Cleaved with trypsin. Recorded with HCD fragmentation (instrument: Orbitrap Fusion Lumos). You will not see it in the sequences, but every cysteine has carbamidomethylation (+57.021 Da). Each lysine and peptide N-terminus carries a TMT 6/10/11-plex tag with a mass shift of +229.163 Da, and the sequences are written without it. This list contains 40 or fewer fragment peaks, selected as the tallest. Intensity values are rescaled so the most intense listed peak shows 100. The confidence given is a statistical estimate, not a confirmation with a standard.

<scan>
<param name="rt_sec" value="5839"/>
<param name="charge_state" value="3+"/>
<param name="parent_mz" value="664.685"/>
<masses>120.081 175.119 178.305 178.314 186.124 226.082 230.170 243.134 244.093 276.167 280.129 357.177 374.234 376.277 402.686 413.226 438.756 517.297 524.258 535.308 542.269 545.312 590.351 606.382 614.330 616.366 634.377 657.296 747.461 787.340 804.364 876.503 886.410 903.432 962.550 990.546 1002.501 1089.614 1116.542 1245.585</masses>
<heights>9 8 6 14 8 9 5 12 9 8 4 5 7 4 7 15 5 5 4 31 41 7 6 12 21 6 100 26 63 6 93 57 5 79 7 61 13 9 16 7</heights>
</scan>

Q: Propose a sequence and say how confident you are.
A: FGTVLENVVFDEHTR (prob. 99%)

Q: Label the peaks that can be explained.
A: y1+ 175.119, y2+ 276.167, y3+ 413.226, y4+ 542.269, y5+ 657.296, y6+ 804.364, y6++ 402.686, y7+ 903.432, y8+ 1002.501, y9+ 1116.542, y10+ 1245.585, b3+ 535.308, b4+ 634.377, b5+ 747.461, b6+ 876.503, b7+ 990.546, b8+ 1089.614, y4-H2O+ 524.258, y6-NH3+ 787.340, y7-NH3+ 886.410, b3-H2O+ 517.297, b4-H2O+ 616.366, a4+ 606.382, a7+ 962.550, int EN-H2O 226.082, int LE 243.134, int EN 244.093, int LEN 357.177, immonium F 120.081, cleaved tag 230.170

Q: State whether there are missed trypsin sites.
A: Zero.

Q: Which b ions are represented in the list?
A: b3, b4, b5, b6, b7 and b8.

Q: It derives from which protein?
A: Phosphoenolpyruvate carboxykinase (ATP) 1 (PCK1, Q9T074), residues 427 to 441 (shared; other genes: 8).